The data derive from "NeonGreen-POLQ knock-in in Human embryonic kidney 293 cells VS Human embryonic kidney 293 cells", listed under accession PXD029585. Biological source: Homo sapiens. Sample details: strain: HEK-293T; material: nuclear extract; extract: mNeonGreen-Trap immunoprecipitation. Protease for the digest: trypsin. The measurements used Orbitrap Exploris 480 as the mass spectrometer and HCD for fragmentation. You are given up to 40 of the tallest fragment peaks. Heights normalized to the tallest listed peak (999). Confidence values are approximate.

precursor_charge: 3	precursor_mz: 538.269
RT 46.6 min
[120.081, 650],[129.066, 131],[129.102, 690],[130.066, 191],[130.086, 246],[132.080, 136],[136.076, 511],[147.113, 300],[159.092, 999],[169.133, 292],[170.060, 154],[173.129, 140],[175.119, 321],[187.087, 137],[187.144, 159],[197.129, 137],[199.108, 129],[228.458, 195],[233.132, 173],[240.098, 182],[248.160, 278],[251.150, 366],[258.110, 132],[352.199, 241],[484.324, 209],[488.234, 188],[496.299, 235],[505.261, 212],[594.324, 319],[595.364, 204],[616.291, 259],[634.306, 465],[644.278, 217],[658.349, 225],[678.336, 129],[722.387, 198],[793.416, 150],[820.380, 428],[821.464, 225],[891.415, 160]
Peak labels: {"y1": 147.113, "y2": 248.160, "y4": 505.261, "y5": 634.306, "y6": 820.380, "y7": 891.415, "b2": 251.150, "b3": 352.199, "b5": 594.324, "b6": 722.387, "b7": 793.416, "y1-H2O": 129.102, "y1-NH3": 130.086, "y4-NH3": 488.234, "y5-H2O": 616.291, "internal EQ-H2O": 240.098, "internal EQ": 258.110, "imm. W": 159.092}
Candidate peptides:
1. LHTIEQAWEQETK, 99%
Mods: none; Explained intensity: 54%; Backbone bonds with an ion: 9 of 12; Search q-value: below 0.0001; Protein match: Centrosomal protein of 290 kDa (CEP290, O15078); Precursor neutral mass: 1611.785 Da